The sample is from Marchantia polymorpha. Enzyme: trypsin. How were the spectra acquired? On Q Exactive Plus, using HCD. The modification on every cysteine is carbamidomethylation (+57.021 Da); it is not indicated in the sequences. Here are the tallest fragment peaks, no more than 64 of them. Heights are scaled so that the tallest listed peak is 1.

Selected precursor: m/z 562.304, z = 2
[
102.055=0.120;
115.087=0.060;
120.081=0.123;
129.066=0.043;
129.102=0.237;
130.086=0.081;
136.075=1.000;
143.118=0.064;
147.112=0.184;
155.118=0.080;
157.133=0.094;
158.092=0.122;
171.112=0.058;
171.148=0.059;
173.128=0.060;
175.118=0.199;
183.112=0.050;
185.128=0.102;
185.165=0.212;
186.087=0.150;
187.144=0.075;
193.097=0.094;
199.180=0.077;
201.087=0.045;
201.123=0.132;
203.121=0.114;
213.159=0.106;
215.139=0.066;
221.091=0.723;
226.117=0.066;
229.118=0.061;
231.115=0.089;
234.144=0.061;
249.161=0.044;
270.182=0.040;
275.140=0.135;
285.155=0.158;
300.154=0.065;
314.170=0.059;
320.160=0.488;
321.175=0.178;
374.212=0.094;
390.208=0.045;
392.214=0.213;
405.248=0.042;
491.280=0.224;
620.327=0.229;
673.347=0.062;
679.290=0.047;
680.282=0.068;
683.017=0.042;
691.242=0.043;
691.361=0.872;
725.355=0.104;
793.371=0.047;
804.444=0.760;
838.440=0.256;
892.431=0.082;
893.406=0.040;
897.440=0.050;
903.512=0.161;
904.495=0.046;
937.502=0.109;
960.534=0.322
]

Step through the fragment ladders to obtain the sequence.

Precursor: m/z 562.304; charge: 2+; neutral mass: 1122.593 Da.

y ladder from the C-terminus, baseline water + proton = 19.018:
y1 147.112: +128.094 = K
y2 234.144: +87.032 = S
y3 321.175: +87.031 = S
y4 392.214: +71.039 = A
y5 491.280: +99.066 = V
y6 620.327: +129.047 = E
y7 691.361: +71.034 = A
y8 804.444: +113.083 = L/I
y9 903.512: +99.068 = V
y10 960.534: +57.022 = G
From the final y ion to the full peptide (MH+): 163.07 = Y

The b series goes from the N-terminus, and its starting value is a proton (1.007):
b2 221.091: +220.084 = a gap (could be G + Y, in either order)
b3 320.160: +99.069 = V

The peptide that matches is YGVLAEVASSK, with a calculated mass of 1122.592 Da. Caveat: nothing in these steps tells L from I.

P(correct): 99%
Ions assigned: 102.06 (E immonium), 129.10 (y1-H2O), 130.09 (y1-NH3), 136.08 (Y immonium), 143.12 (int VA-CO), 147.11 (y1), 157.13 (int LA-CO), 171.11 (int VA), 185.13 (int LA), 185.17 (int VL-CO), 193.10 (a2), 201.09 (int AE), 201.12 (int EV-CO), 213.16 (int VL), 221.09 (b2), 229.12 (int EV), 234.14 (y2), 270.18 (int GVL), 300.15 (int AEV), 314.17 (int LAE), 320.16 (b3), 321.18 (y3), 392.21 (y4), 491.28 (y5), 620.33 (y6), 673.35 (y7-H2O), 691.36 (y7), 804.44 (y8), 903.51 (y9), 960.53 (y10)